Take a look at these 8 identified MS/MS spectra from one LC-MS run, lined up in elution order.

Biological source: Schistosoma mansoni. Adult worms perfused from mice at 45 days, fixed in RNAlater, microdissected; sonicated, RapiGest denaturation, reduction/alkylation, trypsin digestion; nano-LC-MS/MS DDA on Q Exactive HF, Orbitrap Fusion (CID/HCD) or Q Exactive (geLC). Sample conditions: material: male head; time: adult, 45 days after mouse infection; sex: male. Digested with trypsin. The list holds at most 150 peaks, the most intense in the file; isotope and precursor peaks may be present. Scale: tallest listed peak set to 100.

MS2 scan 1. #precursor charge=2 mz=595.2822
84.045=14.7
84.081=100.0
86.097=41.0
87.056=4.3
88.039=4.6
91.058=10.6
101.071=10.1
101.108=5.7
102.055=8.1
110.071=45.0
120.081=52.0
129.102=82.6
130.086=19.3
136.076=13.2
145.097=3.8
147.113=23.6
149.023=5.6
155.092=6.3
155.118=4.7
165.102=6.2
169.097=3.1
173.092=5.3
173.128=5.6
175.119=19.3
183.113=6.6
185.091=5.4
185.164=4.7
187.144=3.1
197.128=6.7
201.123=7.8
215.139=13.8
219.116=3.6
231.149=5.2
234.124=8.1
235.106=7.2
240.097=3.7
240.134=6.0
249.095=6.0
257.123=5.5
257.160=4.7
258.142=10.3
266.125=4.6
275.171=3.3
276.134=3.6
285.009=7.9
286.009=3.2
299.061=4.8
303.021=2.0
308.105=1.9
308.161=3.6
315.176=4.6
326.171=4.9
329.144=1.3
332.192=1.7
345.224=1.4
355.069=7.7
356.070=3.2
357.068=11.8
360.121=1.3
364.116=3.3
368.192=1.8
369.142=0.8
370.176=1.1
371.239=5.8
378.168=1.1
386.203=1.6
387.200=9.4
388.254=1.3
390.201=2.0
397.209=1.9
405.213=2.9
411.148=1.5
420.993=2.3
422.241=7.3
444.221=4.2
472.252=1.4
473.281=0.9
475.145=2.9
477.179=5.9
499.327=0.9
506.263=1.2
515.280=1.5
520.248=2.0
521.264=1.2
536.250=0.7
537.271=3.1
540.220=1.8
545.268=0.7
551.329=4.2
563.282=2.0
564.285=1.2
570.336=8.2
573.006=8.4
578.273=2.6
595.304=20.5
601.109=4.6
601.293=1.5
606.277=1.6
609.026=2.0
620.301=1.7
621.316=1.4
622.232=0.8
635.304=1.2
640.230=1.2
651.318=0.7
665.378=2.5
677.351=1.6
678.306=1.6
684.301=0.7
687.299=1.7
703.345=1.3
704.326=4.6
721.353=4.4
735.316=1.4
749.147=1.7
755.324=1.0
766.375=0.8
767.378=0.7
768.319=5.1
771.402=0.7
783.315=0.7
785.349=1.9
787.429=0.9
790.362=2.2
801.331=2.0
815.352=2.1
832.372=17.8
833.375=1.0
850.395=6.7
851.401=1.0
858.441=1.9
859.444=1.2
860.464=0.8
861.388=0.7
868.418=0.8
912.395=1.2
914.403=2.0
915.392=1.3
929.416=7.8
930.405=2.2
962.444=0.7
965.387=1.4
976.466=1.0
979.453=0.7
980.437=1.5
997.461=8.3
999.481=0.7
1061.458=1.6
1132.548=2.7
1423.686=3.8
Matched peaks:
y(1)	147.113
y(2)	275.171
y(3)	422.241
y(4)	537.271
y(5)	684.301
y(6)	785.349
y(7)	914.403
y(8)	1061.458
b(3)	405.213
b(4)	506.263
b(6)	768.319
b(7)	915.392
y(1)-H2O	129.102
y(1)-NH3	130.086
y(2)-H2O	257.160
y(2)-NH3	258.142
y(5)-CH4SO	620.301
y(6)-CH4SO	721.353
y(7)-CH4SO	850.395
y(8)-CH4SO	997.461
b(3)-H2O	387.200
b(6)-CH4SO	704.326
b(8)-CH4SO	979.453
a(1)	101.108
prec-CH4SO^2+	563.282
imm E-H2O	84.045
imm K-NH3	84.081
imm D	88.039
imm Q	101.071
imm E	102.055
imm F	120.081
y(7)-CH4SO iso1	851.401
Potential peptides:
  KFETM[Oxidation]DFQK: 99%
Calculated mass: 1188.5485 Da
Mass error: +1.1 ppm
Explained intensity: 44%

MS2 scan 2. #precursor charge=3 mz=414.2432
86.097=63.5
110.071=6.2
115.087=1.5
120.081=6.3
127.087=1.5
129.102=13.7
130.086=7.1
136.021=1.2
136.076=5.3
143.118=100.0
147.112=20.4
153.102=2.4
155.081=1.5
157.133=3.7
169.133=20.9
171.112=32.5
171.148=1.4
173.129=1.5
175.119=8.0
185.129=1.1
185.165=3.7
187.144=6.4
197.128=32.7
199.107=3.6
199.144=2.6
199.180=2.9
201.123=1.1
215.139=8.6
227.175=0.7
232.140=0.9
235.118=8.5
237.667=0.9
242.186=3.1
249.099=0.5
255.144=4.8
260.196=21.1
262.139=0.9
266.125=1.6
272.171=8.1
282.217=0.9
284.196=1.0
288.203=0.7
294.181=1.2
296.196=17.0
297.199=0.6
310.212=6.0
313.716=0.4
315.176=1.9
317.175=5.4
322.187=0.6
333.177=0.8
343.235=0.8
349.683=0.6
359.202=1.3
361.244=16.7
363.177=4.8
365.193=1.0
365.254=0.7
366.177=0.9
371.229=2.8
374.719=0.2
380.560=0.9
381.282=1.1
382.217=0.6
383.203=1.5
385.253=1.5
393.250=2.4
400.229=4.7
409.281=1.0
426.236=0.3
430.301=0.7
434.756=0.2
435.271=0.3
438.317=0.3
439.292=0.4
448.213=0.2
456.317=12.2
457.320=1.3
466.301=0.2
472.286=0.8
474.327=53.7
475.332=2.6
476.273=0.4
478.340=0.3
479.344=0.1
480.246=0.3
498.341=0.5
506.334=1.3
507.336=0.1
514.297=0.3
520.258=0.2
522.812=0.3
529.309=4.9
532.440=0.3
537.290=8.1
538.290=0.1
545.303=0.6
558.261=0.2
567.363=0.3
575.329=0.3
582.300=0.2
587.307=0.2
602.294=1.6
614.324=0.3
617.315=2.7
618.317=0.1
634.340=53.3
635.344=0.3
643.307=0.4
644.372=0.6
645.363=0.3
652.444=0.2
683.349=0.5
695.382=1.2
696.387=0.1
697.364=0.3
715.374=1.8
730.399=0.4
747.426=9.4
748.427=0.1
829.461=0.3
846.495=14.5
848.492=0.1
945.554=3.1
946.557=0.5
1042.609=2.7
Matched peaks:
y(1)	175.119
y(2)	272.171
y(3)	400.229
y(4)	537.290
y(5)	634.340
y(6)	747.426
y(7)	846.495
y(8)	945.554
y(9)	1042.609
y(10)^3+	380.560
b(2)	199.107
y(2)-NH3	255.144
y(3)-H2O	382.217
y(3)-NH3	383.203
y(4)-NH3	520.258
y(5)-NH3	617.315
y(6)-NH3	730.399
y(7)-NH3	829.461
b(9)-H2O^2+	476.273
a(2)	171.112
internal PPV	294.181
internal PVV	296.196
internal VIP	310.212
internal PHQ	363.177
internal PPVV	393.250
internal PVVI	409.281
internal PPVVI	506.334
imm L/I	86.097
imm H	110.071
internal PVV iso1	297.199
internal PPVVI iso1	507.336
y(4) iso1	538.290
y(5)-NH3 iso1	618.317
y(5) iso1	635.344
y(6) iso1	748.427
y(8) iso1	946.557
Potential peptides:
  TPPVVIPHQPR: 99%
Calculated mass: 1239.7088 Da
Mass error: -0.8 ppm
Explained intensity: 39%

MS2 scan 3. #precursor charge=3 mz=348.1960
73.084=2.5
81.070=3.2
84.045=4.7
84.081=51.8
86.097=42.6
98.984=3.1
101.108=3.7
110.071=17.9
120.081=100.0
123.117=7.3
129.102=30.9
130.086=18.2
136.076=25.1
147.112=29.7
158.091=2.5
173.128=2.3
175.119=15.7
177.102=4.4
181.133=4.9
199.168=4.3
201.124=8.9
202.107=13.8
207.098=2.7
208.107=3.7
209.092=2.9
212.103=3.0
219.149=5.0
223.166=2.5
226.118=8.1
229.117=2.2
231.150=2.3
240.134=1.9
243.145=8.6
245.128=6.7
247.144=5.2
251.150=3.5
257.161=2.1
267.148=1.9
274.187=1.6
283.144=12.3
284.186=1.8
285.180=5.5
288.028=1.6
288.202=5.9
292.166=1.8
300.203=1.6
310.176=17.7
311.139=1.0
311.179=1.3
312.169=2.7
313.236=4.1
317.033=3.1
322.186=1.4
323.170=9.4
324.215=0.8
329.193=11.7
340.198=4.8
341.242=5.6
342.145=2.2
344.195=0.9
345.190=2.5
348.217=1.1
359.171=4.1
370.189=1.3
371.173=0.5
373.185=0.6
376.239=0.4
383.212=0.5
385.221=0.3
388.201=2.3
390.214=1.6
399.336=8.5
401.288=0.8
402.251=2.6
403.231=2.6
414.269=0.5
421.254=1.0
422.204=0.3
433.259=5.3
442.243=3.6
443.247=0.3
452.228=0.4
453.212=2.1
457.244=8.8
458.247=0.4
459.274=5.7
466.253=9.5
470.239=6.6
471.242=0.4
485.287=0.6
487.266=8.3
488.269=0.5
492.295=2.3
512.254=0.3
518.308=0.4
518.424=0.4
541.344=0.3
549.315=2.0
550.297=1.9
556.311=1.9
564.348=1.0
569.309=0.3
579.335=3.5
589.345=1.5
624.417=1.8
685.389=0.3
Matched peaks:
y(1)	147.112
y(2)	310.176
y(3)	457.244
y(4)	556.311
b(2)	243.145
b(3)	340.198
b(4)	487.266
y(1)-H2O	129.102
y(1)-NH3	130.086
y(2)-H2O	292.166
b(2)-NH3	226.118
b(3)-H2O	322.186
b(3)-NH3	323.170
b(4)-NH3	470.239
b(5)-NH3	569.309
a(1)	101.108
a(4)	459.274
internal PFV	344.195
internal NPF	359.171
imm K-NH3	84.081
imm F	120.081
imm Y	136.076
y(2) iso1	311.179
y(3) iso1	458.247
b(4)-NH3 iso1	471.242
b(4) iso1	488.269
Potential peptides:
  KNPFVFYK: 99%
Calculated mass: 1041.5648 Da
Mass error: +1.4 ppm
Explained intensity: 53%

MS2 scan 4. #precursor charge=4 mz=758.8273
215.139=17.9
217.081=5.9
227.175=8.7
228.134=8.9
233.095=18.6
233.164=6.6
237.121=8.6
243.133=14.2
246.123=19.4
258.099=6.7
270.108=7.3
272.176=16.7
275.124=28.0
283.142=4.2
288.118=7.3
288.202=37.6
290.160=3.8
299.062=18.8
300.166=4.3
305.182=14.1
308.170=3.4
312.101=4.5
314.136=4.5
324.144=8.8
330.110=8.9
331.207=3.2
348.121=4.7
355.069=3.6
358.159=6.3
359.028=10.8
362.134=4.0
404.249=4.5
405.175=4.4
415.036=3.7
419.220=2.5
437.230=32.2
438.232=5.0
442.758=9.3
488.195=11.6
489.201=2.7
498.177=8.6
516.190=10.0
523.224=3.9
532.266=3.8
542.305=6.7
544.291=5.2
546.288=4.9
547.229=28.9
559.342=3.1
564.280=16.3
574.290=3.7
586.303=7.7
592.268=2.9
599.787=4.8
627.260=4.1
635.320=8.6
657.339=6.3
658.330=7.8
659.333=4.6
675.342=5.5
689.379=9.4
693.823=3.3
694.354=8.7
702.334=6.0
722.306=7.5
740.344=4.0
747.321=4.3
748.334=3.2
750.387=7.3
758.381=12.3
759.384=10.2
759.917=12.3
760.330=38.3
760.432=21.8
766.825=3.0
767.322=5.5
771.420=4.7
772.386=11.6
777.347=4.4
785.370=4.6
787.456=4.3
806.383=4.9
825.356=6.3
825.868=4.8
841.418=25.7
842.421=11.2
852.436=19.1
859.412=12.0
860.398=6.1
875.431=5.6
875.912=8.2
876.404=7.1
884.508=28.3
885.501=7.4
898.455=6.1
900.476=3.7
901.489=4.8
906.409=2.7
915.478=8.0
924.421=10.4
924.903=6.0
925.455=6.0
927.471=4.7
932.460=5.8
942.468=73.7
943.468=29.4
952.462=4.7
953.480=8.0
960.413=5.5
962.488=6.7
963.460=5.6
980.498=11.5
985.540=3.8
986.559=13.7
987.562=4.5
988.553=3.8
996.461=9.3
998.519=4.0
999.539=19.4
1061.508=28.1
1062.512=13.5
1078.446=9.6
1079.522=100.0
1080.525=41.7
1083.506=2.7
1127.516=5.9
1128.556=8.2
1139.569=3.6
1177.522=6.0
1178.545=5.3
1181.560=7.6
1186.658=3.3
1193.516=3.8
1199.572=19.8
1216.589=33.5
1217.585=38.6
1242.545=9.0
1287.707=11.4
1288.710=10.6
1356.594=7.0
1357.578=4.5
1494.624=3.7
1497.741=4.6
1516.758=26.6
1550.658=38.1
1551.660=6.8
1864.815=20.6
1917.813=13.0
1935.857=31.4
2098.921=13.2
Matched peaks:
y(3)	305.182
y(4)	404.249
y(5)	564.280
y(6)	635.320
y(7)	772.386
y(8)	859.412
y(9)	996.461
y(10)	1127.516
y(11)	1242.545
y(12)	1356.594
y(13)^2+	747.321
y(14)	1550.658
y(15)^2+	825.356
y(17)	1864.815
y(18)	1935.857
y(19)	2098.921
y(22)^2+	1193.516
b(3)	348.121
y(14)-H2O^2+	766.825
y(14)-NH3^2+	767.322
y(18)-H2O	1917.813
b(3)-H2O	330.110
b(4)-H2O	516.190
b(19)-H2O^2+	1078.446
a(2)	233.095
internal ADT-H2O	270.108
internal ADT	288.118
internal HNDM	498.177
y(14) iso1	1551.660
Potential peptides:
  EMSWIADTYANTVGHNDMHSHAC[Carbamidomethyl]VTGK: 90%
Calculated mass: 3031.3011 Da
Mass error: -6.9 ppm
Explained intensity: 19%

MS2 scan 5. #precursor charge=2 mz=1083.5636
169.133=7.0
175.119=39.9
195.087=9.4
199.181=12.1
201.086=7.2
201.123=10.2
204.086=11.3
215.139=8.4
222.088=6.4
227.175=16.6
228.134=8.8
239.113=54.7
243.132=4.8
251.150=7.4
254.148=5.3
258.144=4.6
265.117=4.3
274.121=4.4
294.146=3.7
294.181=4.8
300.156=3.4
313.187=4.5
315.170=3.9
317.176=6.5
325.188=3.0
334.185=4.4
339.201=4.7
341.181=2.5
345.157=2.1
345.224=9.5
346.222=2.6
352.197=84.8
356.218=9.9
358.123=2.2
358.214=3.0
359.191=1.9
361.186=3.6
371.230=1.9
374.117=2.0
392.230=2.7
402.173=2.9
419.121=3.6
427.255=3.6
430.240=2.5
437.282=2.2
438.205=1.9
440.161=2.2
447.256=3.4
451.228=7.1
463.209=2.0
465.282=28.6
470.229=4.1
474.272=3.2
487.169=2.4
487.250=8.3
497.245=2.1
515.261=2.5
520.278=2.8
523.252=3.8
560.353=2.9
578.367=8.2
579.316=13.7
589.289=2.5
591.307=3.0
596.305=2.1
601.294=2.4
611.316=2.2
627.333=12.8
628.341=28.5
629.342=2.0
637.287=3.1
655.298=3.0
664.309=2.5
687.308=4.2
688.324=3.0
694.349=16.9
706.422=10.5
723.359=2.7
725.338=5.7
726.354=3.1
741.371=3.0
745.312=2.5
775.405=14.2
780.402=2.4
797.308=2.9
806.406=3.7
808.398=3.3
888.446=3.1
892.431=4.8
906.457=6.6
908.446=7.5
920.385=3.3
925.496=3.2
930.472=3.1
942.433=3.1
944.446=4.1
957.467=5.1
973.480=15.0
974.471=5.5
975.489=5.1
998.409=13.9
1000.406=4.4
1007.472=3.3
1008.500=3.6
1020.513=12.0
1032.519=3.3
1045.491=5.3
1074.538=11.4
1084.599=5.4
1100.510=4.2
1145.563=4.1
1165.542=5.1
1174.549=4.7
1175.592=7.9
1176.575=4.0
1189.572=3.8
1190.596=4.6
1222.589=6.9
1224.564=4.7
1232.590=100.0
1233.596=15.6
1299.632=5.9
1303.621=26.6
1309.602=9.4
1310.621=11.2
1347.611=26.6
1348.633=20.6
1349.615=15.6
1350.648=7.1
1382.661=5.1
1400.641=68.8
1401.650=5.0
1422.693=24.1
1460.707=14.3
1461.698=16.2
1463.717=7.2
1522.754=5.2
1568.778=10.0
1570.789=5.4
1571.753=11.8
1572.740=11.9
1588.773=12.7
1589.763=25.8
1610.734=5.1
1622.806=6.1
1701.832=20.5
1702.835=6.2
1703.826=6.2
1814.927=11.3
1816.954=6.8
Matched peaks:
y(1)	175.119
y(3)	345.224
y(4)	474.272
y(8)	973.480
y(9)	1074.538
y(11)	1232.590
y(12)	1347.611
y(13)	1460.707
y(14)	1588.773
y(15)	1701.832
y(16)	1814.927
b(2)	239.113
b(3)	352.197
b(4)	465.282
b(5)	578.367
b(6)	706.422
y(14)-NH3	1571.753
b(3)-H2O	334.185
b(5)-H2O	560.353
internal TTP	300.156
internal C[Carbamidomethyl]EE	419.121
y(11) iso1	1233.596
y(13) iso1	1461.698
y(15) iso1	1702.835
y(15) iso2	1703.826
Potential peptides:
  THLLLQLDGTTPIC[Carbamidomethyl]EEIGR: 99%
Calculated mass: 2165.1151 Da
Mass error: -1.1 ppm
Explained intensity: 39%

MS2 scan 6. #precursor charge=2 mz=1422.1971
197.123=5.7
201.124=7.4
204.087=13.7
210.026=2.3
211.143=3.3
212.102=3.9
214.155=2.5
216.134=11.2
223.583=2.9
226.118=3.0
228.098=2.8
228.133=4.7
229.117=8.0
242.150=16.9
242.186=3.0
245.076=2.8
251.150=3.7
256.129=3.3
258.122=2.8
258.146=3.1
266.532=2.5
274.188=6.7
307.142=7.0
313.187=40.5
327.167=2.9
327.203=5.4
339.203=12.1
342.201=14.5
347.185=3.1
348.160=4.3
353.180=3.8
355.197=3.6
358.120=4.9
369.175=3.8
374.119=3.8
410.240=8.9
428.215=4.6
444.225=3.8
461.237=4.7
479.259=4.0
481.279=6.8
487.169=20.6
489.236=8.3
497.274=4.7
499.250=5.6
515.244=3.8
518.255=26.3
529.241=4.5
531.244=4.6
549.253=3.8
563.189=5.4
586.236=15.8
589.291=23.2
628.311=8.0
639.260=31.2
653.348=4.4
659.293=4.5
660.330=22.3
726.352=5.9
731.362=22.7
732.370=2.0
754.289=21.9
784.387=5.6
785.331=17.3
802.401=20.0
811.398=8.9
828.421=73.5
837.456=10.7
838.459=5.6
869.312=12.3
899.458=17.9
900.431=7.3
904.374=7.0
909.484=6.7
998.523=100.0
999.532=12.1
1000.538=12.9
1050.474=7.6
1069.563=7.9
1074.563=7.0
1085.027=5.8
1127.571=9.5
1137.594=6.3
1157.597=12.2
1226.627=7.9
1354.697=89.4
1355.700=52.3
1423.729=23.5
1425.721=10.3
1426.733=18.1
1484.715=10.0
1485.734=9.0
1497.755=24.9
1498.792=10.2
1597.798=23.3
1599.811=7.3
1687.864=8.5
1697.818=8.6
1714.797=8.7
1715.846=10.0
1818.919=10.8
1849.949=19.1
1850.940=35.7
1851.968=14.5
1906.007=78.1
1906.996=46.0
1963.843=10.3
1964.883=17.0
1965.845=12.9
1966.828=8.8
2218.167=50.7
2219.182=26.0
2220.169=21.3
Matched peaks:
y(5)	461.237
y(6)	518.255
y(7)	589.291
y(8)	660.330
y(9)	731.362
y(10)	802.401
y(12)	998.523
y(13)	1069.563
y(16)	1354.697
y(17)	1425.721
y(22)	1850.940
b(2)	229.117
b(3)	342.201
b(4)	489.236
y(2)-H2O	258.146
y(10)-H2O	784.387
a(2)	201.124
internal AVA	242.150
internal APS	256.129
internal AVAA	313.187
internal SAAP	327.167
internal VAAP	339.203
internal LM[Oxidation]S	348.160
internal PSAV	355.197
internal PVAAA	410.240
y(9) iso1	732.370
y(12) iso1	999.532
y(12) iso2	1000.538
y(16) iso1	1355.700
Potential peptides:
  DLLM[Oxidation]SMGSAAPSAVAAPTSAPVAAAAGGGAEK: 85%
  DLLMSM[Oxidation]GSAAPSAVAAPTSAPVAAAAGGGAEK: 5%
Calculated mass: 2842.3841 Da
Mass error: -1.6 ppm
Explained intensity: 37%

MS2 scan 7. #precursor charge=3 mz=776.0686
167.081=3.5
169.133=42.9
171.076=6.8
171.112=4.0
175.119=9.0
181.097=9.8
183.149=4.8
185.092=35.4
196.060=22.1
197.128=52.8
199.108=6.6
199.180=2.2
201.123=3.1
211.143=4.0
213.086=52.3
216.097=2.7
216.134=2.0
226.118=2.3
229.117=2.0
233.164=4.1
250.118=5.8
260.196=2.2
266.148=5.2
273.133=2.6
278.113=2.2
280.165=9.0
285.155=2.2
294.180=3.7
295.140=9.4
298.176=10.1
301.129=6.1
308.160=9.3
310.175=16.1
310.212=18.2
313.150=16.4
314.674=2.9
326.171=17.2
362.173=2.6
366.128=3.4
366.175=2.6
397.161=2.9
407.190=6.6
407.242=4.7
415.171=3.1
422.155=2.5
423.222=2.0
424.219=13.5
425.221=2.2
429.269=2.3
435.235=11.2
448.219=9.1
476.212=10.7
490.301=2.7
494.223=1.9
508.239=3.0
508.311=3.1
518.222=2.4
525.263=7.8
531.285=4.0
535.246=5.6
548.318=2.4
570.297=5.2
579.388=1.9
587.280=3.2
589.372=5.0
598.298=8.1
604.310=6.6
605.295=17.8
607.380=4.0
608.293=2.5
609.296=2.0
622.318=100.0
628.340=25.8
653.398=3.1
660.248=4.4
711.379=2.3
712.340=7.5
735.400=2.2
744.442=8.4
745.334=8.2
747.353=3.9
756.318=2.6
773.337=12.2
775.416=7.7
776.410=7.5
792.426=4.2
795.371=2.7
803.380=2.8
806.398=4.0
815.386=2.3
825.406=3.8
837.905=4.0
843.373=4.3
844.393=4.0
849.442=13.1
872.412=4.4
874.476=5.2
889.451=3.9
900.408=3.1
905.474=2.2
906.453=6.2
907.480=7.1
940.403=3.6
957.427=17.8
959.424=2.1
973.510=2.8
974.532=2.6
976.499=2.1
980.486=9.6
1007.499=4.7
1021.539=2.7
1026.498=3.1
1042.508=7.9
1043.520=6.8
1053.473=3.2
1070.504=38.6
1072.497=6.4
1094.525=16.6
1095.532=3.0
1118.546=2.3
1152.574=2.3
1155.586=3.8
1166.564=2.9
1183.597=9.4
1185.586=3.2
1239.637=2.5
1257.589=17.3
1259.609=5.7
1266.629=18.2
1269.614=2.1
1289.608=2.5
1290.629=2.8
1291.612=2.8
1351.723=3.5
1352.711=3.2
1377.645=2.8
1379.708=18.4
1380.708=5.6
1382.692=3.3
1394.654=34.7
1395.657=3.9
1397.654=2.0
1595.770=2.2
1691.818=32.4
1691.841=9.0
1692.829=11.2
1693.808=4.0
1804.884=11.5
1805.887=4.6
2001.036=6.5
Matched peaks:
y(2)	310.175
y(3)	424.219
y(4)	525.263
y(5)	622.318
y(6)	735.400
y(7)	792.426
y(8)	849.442
y(9)	980.486
y(10)	1094.525
y(11)	1257.589
y(12)	1394.654
y(13)^2+	747.353
y(15)	1691.818
y(16)	1804.884
y(18)	2001.036
b(2)	213.086
b(3)	326.171
b(4)	423.222
y(3)-NH3	407.190
y(4)-NH3	508.239
y(5)-H2O	604.310
y(5)-NH3	605.295
y(15)-NH3^2+	837.905
b(3)-H2O	308.160
a(2)	185.092
a(3)	298.176
internal PV-CO	169.133
internal GI	171.112
internal PT-H2O	181.097
internal PI-CO	183.149
internal PV	197.128
internal PT	199.108
internal TV	201.123
internal PI	211.143
internal TN	216.097
internal YN-CO	250.118
internal HY-CO	273.133
internal YN	278.113
internal PTN-H2O	295.140
internal HY	301.129
internal IPV	310.212
internal PTN	313.150
internal HYN	415.171
internal PTVH	435.235
internal PTNY	476.212
internal PVLPT	508.311
internal PTVHY	598.298
internal PVLPTV	607.380
internal PTVHYN	712.340
y(3) iso1	425.221
y(10) iso1	1095.532
y(12) iso1	1395.657
y(15) iso1	1692.829
y(16) iso1	1805.887
Potential peptides:
  DPIPVLPTVHYNMGGIPTNYK: 99%
Calculated mass: 2325.1827 Da
Mass error: +0.5 ppm
Explained intensity: 59%

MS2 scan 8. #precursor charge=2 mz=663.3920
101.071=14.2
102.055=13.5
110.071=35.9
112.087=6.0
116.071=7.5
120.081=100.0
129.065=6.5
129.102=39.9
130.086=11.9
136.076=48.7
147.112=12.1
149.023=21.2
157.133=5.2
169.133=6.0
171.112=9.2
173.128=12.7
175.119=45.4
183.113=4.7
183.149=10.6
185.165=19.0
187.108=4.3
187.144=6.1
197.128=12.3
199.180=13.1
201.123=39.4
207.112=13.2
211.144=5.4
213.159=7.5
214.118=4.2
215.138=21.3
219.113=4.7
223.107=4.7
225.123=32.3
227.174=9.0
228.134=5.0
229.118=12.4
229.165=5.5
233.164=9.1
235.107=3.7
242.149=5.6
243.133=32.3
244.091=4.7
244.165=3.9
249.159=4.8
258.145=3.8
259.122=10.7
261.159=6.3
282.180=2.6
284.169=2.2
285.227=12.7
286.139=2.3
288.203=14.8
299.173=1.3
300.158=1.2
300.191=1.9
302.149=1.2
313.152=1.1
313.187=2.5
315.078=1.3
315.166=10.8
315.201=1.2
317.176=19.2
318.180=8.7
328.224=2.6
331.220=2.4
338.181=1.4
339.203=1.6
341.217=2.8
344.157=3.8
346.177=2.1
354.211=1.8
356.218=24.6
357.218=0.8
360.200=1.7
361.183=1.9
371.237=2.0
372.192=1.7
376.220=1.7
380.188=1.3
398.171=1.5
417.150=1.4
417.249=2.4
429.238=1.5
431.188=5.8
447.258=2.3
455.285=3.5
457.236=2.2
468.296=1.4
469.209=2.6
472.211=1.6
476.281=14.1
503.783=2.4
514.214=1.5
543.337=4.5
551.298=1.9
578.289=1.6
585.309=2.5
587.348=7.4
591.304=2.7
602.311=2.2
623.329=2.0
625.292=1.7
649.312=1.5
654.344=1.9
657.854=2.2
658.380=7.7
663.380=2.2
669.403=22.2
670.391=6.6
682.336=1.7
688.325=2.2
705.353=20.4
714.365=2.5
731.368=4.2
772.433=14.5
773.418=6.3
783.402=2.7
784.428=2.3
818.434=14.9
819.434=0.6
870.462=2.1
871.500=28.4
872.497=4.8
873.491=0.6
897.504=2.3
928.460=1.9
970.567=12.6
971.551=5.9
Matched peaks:
y(1)	175.119
y(2)	288.203
y(3)	417.249
y(5)	587.348
y(6)	658.380
y(7)	772.433
y(8)	871.500
y(9)	970.567
b(2)	243.133
b(3)	356.218
b(4)	455.285
b(2)-H2O	225.123
a(1)	102.055
a(2)	215.138
a(3)	328.224
internal AGI	242.149
internal GIE	300.158
internal VVN	313.187
imm R-NH3	112.087
b(3) iso1	357.218
y(8) iso1	872.497
Potential peptides:
  [Acetyl]-SLLVVNAGIELR: 99%
Calculated mass: 1324.7715 Da
Mass error: -1.5 ppm
Explained intensity: 26%
Probably co-isolated: DLIDKEVDQLLNDSLTR (3+, m/z 663.01): b(2) 229.118, y(4) 476.281, y(6) 705.353, b(6) 714.365, y(7) 818.434, b(8) 928.460